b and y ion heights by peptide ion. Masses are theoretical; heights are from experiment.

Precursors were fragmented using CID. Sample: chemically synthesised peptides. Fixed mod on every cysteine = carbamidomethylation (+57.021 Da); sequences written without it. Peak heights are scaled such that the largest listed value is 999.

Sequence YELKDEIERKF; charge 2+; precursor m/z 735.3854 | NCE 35
293.113 129 b2
294.181 60 y2
325.163 42 b5(2+)
346.708 2 y5(2+)
406.197 57 b3
411.229 17 y6(2+)
446.227 31 b7(2+)
450.282 236 y3
532.790 98 y8(2+)
534.292 100 b4
579.325 120 y4
589.332 526 y9(2+)
649.319 140 b5
652.846 999 b10(2+)
692.409 206 y5
778.362 17 b6
821.452 257 y6
891.446 55 b7
936.479 385 y7
1020.488 88 b8
1064.573 87 y8
1176.589 85 b9
1177.658 68 y9
1306.700 3 y10

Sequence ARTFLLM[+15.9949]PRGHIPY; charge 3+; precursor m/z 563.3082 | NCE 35
165.100 1 b3(2+)
182.081 8 y1
228.146 3 b2
279.134 999 y2
293.653 1 y5(2+)
295.176 1 b5(2+)
329.193 1 b3
351.719 1 b6(2+)
392.218 50 y3
420.230 5 y7(2+)
425.236 5 b7(2+)
476.262 5 b4
493.747 12 y8(2+)
529.277 1 y4
550.289 1 y9(2+)
551.813 17 b9(2+)
580.324 6 b10(2+)
586.298 1 y5
589.346 21 b5
648.853 296 b11(2+)
680.366 2 y11(2+)
702.430 10 b6
730.890 11 y12(2+)
753.922 2 b13(2+)
839.452 19 y7
849.465 3 b7
946.518 1 b8
986.488 1 y8
1102.619 3 b9
1159.641 1 b10

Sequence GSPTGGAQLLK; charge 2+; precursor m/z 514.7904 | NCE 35
145.061 1 b2
147.113 2 y1
242.114 2 b3
260.197 10 y2
315.203 1 y6(2+)
343.161 20 b4
373.281 6 y3
394.237 1 y8(2+)
400.183 15 b5
442.764 999 y9(2+)
457.204 4 b6
486.280 10 y10(2+)
501.340 10 y4
528.241 2 b7
572.377 6 y5
629.398 31 y6
656.300 4 b8
686.420 55 y7
769.384 12 b9
787.467 14 y8
882.468 35 b10
884.520 22 y9

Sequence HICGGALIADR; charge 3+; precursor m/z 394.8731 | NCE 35
126.079 3 b2(2+)
145.577 1 y2(2+)
175.119 25 y1
181.095 9 y3(2+)
206.094 1 b3(2+)
234.605 3 b4(2+)
237.637 303 y4(2+)
251.150 4 b2
263.116 32 b5(2+)
290.146 112 y2
294.179 265 y5(2+)
298.634 76 b6(2+)
329.698 17 y6(2+)
355.176 382 b7(2+)
358.208 6 y7(2+)
361.183 999 y3
386.719 39 y8(2+)
447.237 213 b9(2+)
466.735 3 y9(2+)
468.202 7 b4
474.267 821 y4
504.750 11 b10(2+)
523.277 3 y10(2+)
525.224 70 b5
587.351 71 y5
596.261 649 b6
658.388 5 y6
709.345 527 b7
715.410 1 y7
772.431 1 y8
822.429 5 b8
893.466 1 b9

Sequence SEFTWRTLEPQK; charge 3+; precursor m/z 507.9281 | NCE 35
147.113 1 y1
186.616 3 y3(2+)
217.082 114 b2
251.137 3 y4(2+)
275.171 2 y2
307.679 1 y5(2+)
358.203 10 y6(2+)
364.150 17 b3
372.224 19 y3
404.193 23 b6(2+)
436.253 36 y7(2+)
454.717 18 b7(2+)
465.198 18 b4
501.267 29 y4
511.259 1 b8(2+)
529.293 31 y8(2+)
575.780 11 b9(2+)
579.817 86 y9(2+)
614.351 11 y5
624.306 2 b10(2+)
651.277 4 b5
653.351 999 y10(2+)
688.336 13 b11(2+)
715.398 22 y6
717.872 14 y11(2+)
807.378 3 b6
871.500 1 y7
908.426 2 b7
1021.510 1 b8
1150.553 1 b9

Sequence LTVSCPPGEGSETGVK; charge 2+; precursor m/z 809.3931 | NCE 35
246.181 4 y2
303.203 5 y3
314.207 3 b3
401.239 15 b4
403.698 1 y8(2+)
404.250 8 y4
432.209 2 y9(2+)
480.735 8 y10(2+)
529.262 86 y11(2+)
533.293 17 y5
561.270 80 b5
609.277 55 y12(2+)
620.325 5 y6
652.793 32 y13(2+)
658.323 8 b6
677.346 44 y7
702.327 90 y14(2+)
752.851 10 y15(2+)
755.376 6 b7
812.397 1 b8
863.411 18 y9
941.440 25 b9
960.463 59 y10
998.461 4 b10
1057.516 999 y11
1085.493 3 b11
1214.536 8 b12
1217.547 75 y12
1304.579 66 y13
1315.583 6 b13
1372.605 4 b14
1403.647 12 y14
1471.673 15 b15
1504.695 1 y15

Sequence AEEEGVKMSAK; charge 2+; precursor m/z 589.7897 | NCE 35
201.087 197 b2
218.150 32 y2
282.662 3 y5(2+)
305.182 116 y3
330.130 109 b3
332.197 5 y6(2+)
360.707 41 y7(2+)
372.182 3 b7(2+)
425.229 127 y8(2+)
436.222 260 y4
459.172 73 b4
481.218 738 b9(2+)
489.750 999 y9(2+)
516.194 51 b5
516.737 51 b10(2+)
554.271 231 y10(2+)
564.317 402 y5
615.262 118 b6
663.386 119 y6
720.407 707 y7
743.357 26 b7
849.450 413 y8
874.398 107 b8
961.430 93 b9
978.492 412 y9
1032.467 140 b10
1107.535 5 y10